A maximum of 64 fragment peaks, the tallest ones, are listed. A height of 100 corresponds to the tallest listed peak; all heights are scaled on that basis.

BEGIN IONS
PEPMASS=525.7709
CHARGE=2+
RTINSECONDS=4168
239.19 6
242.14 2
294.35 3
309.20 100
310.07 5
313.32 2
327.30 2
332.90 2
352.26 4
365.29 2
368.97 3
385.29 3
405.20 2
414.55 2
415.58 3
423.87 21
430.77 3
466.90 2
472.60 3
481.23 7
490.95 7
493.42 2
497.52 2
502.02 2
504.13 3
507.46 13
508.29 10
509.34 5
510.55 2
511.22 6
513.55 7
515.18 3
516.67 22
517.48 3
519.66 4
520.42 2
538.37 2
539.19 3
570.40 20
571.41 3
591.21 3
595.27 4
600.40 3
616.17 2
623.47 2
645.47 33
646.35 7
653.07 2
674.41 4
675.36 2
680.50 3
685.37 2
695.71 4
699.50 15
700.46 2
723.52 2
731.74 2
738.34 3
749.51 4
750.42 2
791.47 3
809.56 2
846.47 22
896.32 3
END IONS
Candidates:
1) GFFEGSIASK(+8.01) [0.99]
Modified residues: a heavy SILAC label on K10
Chemical formula: C42[13C]6H71N9[15N]2O15
Calculated monoisotopic mass: 1049.5273 Da
Precursor error: -0.1 ppm
Bond coverage: 6 of 9
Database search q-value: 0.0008
Source protein: Coatomer subunit alpha (Copa, Q8CIE6)
Protein positions: 816-825
Order not shown by the fragments: G1-F2, S6-I7, S9-K10
Peaks accounted for: y2 at 242.14; y3 at 313.32; y6 at 570.40; y7 at 699.50; y8 at 846.47; y8^2 at 423.87; b3 at 352.26; b4 at 481.23; b5 at 538.37; b7 at 738.34; b8 at 809.56; b8-H2O at 791.47; parent-H2O^2 at 516.67; y6 iso1 at 571.41; y7 iso1 at 700.46

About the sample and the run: Derived from Mus musculus. RNA pull-down to identify proteins binding the lncRNA Pax6os1 in the mouse insulinoma beta cell line MIN6. In vitro transcribed aptamer-tagged Pax6os1 or a control Slc16a1 3' UTR RNA was incubated with heavy or light SILAC-labelled MIN6 lysates respectively, and the eluates were mixed and analysed in two replicate sets. Experimental condition: strain: MIN6; material: cell lysate; treatment: RNA pull-down; bait: Pax6os1 (heavy) mixed with Slc16a1 3' UTR control (light). Protein digestion was performed with trypsin. How were the spectra acquired? On Orbitrap Fusion, using CID. Fragment tolerance: 0.5 m/z.